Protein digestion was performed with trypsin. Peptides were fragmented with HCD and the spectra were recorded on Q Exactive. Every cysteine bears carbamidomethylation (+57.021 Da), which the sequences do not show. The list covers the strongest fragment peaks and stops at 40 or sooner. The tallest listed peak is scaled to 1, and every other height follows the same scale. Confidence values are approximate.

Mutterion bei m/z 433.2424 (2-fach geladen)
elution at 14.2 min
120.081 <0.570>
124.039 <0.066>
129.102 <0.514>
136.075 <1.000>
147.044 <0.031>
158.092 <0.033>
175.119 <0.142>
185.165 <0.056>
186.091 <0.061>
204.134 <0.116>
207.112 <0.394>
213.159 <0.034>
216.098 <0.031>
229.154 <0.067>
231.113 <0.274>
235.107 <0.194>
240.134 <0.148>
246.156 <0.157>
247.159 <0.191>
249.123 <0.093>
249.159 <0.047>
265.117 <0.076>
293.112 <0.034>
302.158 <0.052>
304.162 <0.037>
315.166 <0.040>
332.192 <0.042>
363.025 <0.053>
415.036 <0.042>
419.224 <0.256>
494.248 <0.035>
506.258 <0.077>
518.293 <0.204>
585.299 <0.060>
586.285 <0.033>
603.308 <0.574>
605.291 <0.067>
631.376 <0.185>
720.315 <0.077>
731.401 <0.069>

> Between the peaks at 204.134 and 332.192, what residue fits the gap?
The difference is 128.058, which corresponds to glutamine (Q), residue mass 128.059.

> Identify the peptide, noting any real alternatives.
AYIVSQGK
Posterior probability: 99%

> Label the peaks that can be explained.
204.134	y2 +GK
332.192	y3 +Q
419.224	y4 +S
518.293	y5 +V
631.376	y6 +I
235.107	b2 +AY
129.102	y1-H2O
315.166	y3-NH3
207.112	a2
136.075	imm(Y)

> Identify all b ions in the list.
b2.